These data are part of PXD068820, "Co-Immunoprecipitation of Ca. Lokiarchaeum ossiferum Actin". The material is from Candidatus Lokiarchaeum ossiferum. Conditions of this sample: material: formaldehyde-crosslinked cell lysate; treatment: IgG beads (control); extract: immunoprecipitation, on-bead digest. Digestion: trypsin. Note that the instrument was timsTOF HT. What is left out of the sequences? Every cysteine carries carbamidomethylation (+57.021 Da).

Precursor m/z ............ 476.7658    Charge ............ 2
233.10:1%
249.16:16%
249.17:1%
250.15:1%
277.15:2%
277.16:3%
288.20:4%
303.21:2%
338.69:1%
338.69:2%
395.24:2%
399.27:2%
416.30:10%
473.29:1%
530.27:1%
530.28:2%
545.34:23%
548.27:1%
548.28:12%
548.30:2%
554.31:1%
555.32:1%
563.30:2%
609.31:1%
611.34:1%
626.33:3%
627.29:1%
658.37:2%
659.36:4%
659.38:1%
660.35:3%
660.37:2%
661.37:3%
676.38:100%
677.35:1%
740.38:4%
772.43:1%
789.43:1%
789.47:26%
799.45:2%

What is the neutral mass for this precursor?
Result 951.517 Da; calc: (m/z − 1.00728) × 2.

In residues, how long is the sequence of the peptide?
7 amino acid residues.

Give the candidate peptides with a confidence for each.
YIMEIRK
Assignment confidence: very strong, 99%
Lower-ranked matches: n/a

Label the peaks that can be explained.
249.16	a2+
277.16	b2+
303.21	y2+
338.69	y5++
395.24	y6++
399.27	y3-NH3+
416.30	y3+
530.28	internal MEIR
545.34	y4+
658.37	y5-H2O+
659.36	y5-NH3+
676.38	y5+
772.43	y6-NH3+
789.47	y6+

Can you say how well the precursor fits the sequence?
Theory gives m/z 476.7679; the error is then -4.3 ppm.

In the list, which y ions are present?
y2, y3, y4, y5 and y6.

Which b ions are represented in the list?
b2.